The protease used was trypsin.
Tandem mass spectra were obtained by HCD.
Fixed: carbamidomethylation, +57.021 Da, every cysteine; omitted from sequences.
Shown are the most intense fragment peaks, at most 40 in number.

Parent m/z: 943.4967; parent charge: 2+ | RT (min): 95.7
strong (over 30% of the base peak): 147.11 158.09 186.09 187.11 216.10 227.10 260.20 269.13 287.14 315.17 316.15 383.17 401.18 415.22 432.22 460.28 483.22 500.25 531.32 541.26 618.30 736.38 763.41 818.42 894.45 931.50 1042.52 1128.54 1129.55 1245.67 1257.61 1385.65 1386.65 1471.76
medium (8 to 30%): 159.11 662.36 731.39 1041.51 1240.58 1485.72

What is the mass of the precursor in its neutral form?
A neutral mass of 1884.979 Da follows from (m/z − 1.00728) × 2.

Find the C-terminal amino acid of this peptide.
Lysine (K).

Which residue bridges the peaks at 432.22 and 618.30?
The two peaks differ by 186.08; this matches tryptophan (W), residue mass 186.08.

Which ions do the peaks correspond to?
y1 = 147.11, a2 = 159.11, b2 = 187.11, internal-SNI = 315.17, internal-SID = 316.15, b4 = 415.22, y4 = 432.22, internal-PESNI = 541.26, y5 = 618.30, y6 = 731.39, y13++ = 736.38, y7 = 818.42, y8 = 931.50, y11 = 1245.67, y13 = 1471.76

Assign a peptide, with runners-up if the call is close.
{"VSIDPESNIISIWNNGK": "very likely"}

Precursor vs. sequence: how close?
Calculation gives m/z 943.4863, hence an error of +11.0 ppm.

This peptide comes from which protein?
DNA topoisomerase 2-beta (TOP2B, Q02880), residues 128 to 144.